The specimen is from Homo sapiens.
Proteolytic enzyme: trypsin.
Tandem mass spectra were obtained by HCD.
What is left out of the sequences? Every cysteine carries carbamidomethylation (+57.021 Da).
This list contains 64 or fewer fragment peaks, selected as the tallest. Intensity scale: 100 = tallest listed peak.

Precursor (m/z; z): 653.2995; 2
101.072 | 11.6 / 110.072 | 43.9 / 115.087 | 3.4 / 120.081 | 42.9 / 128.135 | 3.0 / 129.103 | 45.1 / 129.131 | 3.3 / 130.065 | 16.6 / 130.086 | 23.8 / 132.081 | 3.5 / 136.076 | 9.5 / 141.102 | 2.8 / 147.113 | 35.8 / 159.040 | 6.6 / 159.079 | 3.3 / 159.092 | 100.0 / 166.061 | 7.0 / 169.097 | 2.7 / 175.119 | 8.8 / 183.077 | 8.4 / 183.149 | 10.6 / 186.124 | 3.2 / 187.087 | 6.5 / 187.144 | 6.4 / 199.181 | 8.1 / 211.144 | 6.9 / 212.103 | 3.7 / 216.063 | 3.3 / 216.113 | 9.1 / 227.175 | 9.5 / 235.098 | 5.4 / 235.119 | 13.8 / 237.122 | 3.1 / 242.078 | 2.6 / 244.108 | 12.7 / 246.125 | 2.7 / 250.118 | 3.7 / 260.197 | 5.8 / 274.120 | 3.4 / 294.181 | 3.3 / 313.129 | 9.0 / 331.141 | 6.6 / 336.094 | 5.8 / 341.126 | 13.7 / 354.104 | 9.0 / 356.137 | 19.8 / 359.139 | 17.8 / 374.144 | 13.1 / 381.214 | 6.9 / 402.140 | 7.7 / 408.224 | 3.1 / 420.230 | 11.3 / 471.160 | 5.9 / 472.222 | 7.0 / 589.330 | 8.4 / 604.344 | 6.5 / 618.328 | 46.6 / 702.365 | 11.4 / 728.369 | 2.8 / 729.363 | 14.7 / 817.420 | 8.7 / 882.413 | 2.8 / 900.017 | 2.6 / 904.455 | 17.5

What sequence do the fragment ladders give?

The precursor sits at m/z 653.2995 with charge 2+, so the neutral mass is 1304.584 Da.

y ladder as read from the C-terminus, with water plus a proton (19.018) as the base:
y1 147.113: +128.095 = K
y2 260.197: +113.084 = L/I
y3 420.230: +160.033 = C(+57.02)
y5 618.328: +198.098 = perhaps P + T (order unknown)
y7 817.420: +199.092 = perhaps A + Q (order unknown)
y8 904.455: +87.035 = S
Whole peptide (MH+) minus the last y ion: 401.14 = a stretch that the mass alone does not identify

b ions, from the N-terminus, starting at a proton (1.007):
b1 159.040: +158.033 = D with the terminal +43.01
b2 216.063: +57.023 = G
b3 402.140: +186.077 = W

The steps fix [Carbamyl]-DGWS[199.092 Da][198.098 Da]CLK, where a mass stands for residues that they leave open. L = Leu or Ile.

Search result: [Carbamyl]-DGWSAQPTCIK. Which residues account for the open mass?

199.092 Da is AQ, whose residues add up to 199.096.
198.098 Da is PT, whose residues add up to 198.100.
The whole peptide comes to 1304.582 Da, against 1304.584 measured.

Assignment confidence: 0.99
Peak annotations: imm(Q) = 101.072 | y1-H2O = 129.103 | y1-NH3 = 130.086 | y1 = 147.113 | b1 = 159.040 | imm(W) = 159.092 | b2 = 216.063 | y2 = 260.197 | GWS-H2O internal = 313.129 | GWS internal = 331.141 | PTC-H2O internal = 341.126 | PTC internal = 359.139 | a3 = 374.144 | b3 = 402.140 | y3 = 420.230 | b4-H2O = 471.160 | PTCI internal = 472.222 | y5 = 618.328 | y6-NH3 = 729.363 | y7 = 817.420 | y8 = 904.455